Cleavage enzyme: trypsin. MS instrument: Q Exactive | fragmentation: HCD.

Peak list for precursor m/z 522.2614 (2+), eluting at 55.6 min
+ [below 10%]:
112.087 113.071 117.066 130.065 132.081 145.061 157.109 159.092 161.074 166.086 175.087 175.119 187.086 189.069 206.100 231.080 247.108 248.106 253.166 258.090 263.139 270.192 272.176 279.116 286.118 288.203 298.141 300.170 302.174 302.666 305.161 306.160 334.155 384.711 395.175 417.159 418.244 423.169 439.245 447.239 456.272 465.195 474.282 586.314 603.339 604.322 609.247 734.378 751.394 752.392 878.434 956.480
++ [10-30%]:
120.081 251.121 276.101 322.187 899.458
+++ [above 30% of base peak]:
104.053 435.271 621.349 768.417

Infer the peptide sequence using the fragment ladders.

Precursor m/z 522.2614 at 2+ works out to 1042.508 Da neutral mass.

y ladder from the C-terminus, baseline water + proton = 19.018:
y1 166.086: +147.068 = F
y2 322.187: +156.101 = R
y3 435.271: +113.084 = L/I
y4 621.349: +186.078 = W
y5 768.417: +147.068 = F
y6 899.458: +131.041 = M
y7 956.480: +57.022 = G
Gap between the last y ion and the whole peptide (MH+): 87.04 = S

b series (read from the N-terminus; start 1.007, a proton):
b2 145.061: +144.054 = a gap that may be G + S (this step gives no order)
b3 276.101: +131.040 = M
b4 423.169: +147.068 = F
b5 609.247: +186.078 = W
b7 878.434: +269.187 = a gap that may be L/I + R (this step gives no order)
From the last b ion to the whole peptide (MH+ - H2O): 147.07 = F

The peptide assignment is SGMFWLRF, for which the calculated mass is 1042.506 Da. Caveat: nothing in these steps tells L from I.

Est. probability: 99%
Identified fragments: immonium M at 104.053, immonium R-17 at 112.087, a2 at 117.066, immonium F at 120.081, b2 at 145.061, immonium W at 159.092, int(GM-28) at 161.074, y1 at 166.086, int(GM) at 189.069, a3 at 248.106, int(MF-28) at 251.121, b3-18 at 258.090, int(LR) at 270.192, int(WL-28) at 272.176, b3 at 276.101, int(MF) at 279.116, int(WL) at 300.170, y4-17^2+ at 302.666, y2-17 at 305.161, int(FW-28) at 306.160, y2 at 322.187, int(FW) at 334.155, y5^2+ at 384.711, a4 at 395.175, y3-17 at 418.244, b4 at 423.169, y3 at 435.271, int(FWL) at 447.239, int(WLR) at 456.272, int(MFW) at 465.195, y4-18 at 603.339, y4-17 at 604.322, b5 at 609.247, y4 at 621.349, y5-17 at 751.394, y5 at 768.417, b7 at 878.434, y6 at 899.458, y7 at 956.480